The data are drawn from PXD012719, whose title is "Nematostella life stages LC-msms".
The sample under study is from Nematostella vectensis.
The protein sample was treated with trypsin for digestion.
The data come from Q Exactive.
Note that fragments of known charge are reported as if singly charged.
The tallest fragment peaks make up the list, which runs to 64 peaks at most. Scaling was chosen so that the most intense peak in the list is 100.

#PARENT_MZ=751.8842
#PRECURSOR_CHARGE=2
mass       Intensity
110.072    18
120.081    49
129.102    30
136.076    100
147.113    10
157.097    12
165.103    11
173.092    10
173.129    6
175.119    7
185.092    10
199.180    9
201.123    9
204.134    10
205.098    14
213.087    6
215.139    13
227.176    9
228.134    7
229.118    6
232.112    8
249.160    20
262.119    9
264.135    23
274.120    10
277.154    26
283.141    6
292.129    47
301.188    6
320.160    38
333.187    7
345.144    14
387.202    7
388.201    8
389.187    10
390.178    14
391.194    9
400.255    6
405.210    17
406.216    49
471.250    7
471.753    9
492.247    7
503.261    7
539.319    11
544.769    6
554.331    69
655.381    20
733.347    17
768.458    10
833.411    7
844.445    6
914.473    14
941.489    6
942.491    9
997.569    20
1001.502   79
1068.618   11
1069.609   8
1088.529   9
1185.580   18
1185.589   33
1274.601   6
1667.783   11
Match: FGLPSPATNGLDSAR
Reliability: 99%
Modified residues: none
Elemental formula: C65H103N19O22
Theoretical neutral mass: 1501.7525 Da
Precursor error: +0.9 ppm
Backbone bonds with an ion: 7 of 14
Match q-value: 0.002
Peptide ends: one end was not made by the enzyme
Labelled peaks: Imm-F = 120.081, y1 = 175.119, b2 = 205.098, y3 = 333.187, y10-H2O++ = 492.247, y11++ = 544.769, y8 = 833.411, y10 = 1001.502, y11 = 1088.529, y12 = 1185.589